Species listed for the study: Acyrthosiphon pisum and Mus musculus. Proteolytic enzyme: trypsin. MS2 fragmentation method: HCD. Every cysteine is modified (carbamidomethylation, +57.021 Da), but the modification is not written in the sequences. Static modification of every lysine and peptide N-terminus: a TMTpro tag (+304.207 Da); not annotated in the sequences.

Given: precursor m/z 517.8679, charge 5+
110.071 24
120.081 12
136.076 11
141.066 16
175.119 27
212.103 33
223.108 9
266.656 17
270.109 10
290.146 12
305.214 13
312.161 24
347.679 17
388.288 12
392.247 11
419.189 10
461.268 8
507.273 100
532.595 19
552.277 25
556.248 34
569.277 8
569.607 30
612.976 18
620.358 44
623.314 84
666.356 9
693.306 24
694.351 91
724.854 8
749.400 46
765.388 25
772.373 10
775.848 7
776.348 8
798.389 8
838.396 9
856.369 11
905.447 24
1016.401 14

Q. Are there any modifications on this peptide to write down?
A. No modifications to list.

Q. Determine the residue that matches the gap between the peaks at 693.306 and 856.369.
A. That is a gap of 163.063, so it matches tyrosine (Y) (residue mass 163.063).

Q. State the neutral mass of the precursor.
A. First m/z − 1.00728, then × 5: 2584.303 Da.

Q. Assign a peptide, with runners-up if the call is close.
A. SDLELQFKCYHHEDR, 0.99

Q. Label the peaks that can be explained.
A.
110.07,immonium H
120.08,immonium F
136.08,immonium Y
175.12,y1
290.15,y2
305.21,intact tag
392.25,b1
419.19,y3
507.27,b2
532.60,y9^3
556.25,y4
612.98,y11^3
620.36,b3
693.31,y5
724.85,y8^2
749.40,b4
798.39,y9^2
856.37,y6
1016.40,y7

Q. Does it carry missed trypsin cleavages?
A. The enzyme failed to cut after K8, giving a count of 1.

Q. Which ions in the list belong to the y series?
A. y1, y2, y3, y4, y5, y6, y7, y8, y9 and y11.